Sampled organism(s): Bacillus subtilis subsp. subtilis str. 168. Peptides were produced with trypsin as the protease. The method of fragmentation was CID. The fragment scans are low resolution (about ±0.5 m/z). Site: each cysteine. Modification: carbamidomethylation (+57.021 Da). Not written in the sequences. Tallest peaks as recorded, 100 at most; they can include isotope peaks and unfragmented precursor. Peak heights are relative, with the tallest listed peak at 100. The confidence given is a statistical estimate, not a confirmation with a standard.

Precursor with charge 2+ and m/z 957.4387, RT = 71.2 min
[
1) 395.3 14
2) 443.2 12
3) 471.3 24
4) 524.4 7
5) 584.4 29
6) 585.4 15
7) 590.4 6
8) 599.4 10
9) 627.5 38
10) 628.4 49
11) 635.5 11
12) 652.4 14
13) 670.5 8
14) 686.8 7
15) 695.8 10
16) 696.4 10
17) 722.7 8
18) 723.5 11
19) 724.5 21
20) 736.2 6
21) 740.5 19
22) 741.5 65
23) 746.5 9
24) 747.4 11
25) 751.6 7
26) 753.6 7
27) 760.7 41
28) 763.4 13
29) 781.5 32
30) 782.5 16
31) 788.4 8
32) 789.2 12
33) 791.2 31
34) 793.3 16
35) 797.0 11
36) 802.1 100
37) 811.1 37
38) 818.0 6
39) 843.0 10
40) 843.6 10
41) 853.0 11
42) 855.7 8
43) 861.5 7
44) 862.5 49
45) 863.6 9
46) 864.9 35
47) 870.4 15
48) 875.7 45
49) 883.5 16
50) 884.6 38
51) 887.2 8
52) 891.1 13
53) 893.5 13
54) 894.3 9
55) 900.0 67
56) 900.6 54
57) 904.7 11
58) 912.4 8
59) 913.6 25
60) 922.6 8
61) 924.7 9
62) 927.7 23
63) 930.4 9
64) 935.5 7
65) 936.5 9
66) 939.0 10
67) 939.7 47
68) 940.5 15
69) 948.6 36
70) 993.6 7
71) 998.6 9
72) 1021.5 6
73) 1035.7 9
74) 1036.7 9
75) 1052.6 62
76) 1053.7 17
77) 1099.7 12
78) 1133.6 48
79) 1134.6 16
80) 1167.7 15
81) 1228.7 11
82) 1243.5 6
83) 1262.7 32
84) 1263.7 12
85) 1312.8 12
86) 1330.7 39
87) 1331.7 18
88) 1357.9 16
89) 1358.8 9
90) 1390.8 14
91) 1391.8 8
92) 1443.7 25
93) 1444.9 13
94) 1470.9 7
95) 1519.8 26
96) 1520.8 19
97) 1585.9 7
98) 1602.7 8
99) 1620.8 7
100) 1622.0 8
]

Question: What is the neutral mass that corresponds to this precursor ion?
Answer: 1912.863 Da, found by subtracting 1.00728 from the m/z and multiplying the difference by 2.

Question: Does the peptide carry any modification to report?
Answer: No, nothing to report.

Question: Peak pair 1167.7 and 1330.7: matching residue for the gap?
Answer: The gap is 163.0, which matches tyrosine (Y), residue mass 163.1.

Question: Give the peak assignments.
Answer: 395.3 (y3), 471.3 (b4), 524.4 (y4), 584.4 (b5 or y9++), 652.4 (y5), 722.7 (y11++), 747.4 (b6), 760.7 (b12++), 781.5 (y6), 782.5 (y6 M+1), 791.2 (y12++), 811.1 (b13++), 855.7 (y13-H2O++), 862.5 (b7), 863.6 (b7 M+1), 864.9 (y13++), 884.6 (b14++), 900.0 (y14++), 948.6 (precursor-H2O++), 1052.6 (y8), 1053.7 (y8 M+1), 1133.6 (b9), 1134.6 (b9 M+1), 1167.7 (y9), 1262.7 (b10), 1263.7 (b10 M+1), 1330.7 (y10), 1331.7 (y10 M+1), 1390.8 (b11), 1391.8 (b11 M+1), 1443.7 (y11), 1444.9 (y11 M+1), 1519.8 (b12), 1520.8 (b12 M+1), 1602.7 (b13-H2O), 1620.8 (b13), 1622.0 (b13 M+1)

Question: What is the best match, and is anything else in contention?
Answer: DAFHIYDRDEQETFK
Match confidence: 99%

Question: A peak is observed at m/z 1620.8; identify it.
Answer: That's b13 at m/z 1620.8, in other words the first 13 residues (DAFHIYDRDEQET), charge 1+.